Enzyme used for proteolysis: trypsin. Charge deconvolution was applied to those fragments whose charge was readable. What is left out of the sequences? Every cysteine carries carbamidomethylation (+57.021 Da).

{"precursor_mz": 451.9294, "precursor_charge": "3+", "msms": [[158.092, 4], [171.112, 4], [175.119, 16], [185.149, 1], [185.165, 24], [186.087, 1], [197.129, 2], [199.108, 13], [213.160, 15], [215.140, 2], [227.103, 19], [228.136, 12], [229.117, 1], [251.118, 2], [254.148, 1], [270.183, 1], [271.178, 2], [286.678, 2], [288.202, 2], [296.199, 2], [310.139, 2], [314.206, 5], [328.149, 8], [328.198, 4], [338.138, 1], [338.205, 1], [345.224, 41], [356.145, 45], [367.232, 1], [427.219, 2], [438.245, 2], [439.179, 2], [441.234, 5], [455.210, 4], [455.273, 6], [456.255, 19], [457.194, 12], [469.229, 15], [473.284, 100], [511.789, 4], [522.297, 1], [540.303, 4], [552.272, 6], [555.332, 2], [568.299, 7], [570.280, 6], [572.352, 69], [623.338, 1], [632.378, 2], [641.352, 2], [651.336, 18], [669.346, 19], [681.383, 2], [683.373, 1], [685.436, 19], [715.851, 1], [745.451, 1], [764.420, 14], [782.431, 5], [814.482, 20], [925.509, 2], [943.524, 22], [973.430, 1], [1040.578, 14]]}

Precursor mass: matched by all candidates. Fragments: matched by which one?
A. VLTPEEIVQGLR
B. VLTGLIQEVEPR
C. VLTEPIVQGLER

VLTPEEIVQGLR, listed as A.

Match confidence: 99%
Fragment assignments:
158.09: y1-NH3
171.11: internal GL
175.12: y1
185.17: a2
186.09: internal QG
197.13: internal LT-H2O
199.11: internal TP
213.16: b2
215.14: internal LT
227.10: internal PE
228.14: internal VQ
271.18: y2-NH3
286.68: y5++
288.20: y2
296.20: b3-H2O
310.14: internal TPE-H2O
314.21: b3
328.15: internal TPE
328.20: y3-NH3
338.14: internal PEE-H2O
345.22: y3
356.15: internal PEE
441.23: internal LTPE
455.27: y4-H2O
456.26: y4-NH3
457.19: internal TPEE
469.23: internal PEEI
473.28: y4
511.79: y9-H2O++
522.30: b5-H2O
540.30: b5
555.33: y5-NH3
568.30: internal PEEIV
572.35: y5
641.35: a6
651.34: b6-H2O
669.35: b6
685.44: y6
764.42: b7-H2O
782.43: b7
814.48: y7
925.51: y8-H2O
943.52: y8
1040.58: y9